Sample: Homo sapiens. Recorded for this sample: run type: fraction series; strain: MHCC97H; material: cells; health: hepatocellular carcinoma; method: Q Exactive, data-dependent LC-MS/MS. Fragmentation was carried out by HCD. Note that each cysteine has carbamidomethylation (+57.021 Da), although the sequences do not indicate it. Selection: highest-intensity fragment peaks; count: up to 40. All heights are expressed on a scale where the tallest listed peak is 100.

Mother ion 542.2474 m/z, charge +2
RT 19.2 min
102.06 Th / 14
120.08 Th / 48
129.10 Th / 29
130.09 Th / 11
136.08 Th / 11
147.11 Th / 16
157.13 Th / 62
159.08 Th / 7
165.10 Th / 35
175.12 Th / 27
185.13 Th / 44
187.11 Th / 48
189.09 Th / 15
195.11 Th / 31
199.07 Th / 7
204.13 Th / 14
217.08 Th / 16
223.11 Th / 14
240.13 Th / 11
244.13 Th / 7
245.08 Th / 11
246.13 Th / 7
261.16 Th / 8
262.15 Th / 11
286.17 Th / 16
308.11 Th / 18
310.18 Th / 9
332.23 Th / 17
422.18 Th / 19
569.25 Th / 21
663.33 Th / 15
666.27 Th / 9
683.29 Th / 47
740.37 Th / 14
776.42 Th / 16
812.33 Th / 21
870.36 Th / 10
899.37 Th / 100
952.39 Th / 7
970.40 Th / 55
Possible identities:
1. IASENFCSR	99%
Intensity explained: 61%; Source protein: Serine hydroxymethyltransferase, mitochondrial (SHMT2, P34897); Position in protein: 74-82
Annotation: 102.06 -> immonium E, 120.08 -> immonium F, 157.13 -> a2+, 159.08 -> internal-AS, 175.12 -> y1+, 185.13 -> b2+, 189.09 -> internal-SE-CO, 199.07 -> internal-SE-H2O, 217.08 -> internal-SE, 262.15 -> y2+, 308.11 -> internal-FC, 422.18 -> y3+, 569.25 -> y4+, 666.27 -> y5-NH3+, 683.29 -> y5+, 812.33 -> y6+, 899.37 -> y7+, 952.39 -> y8-H2O+, 970.40 -> y8+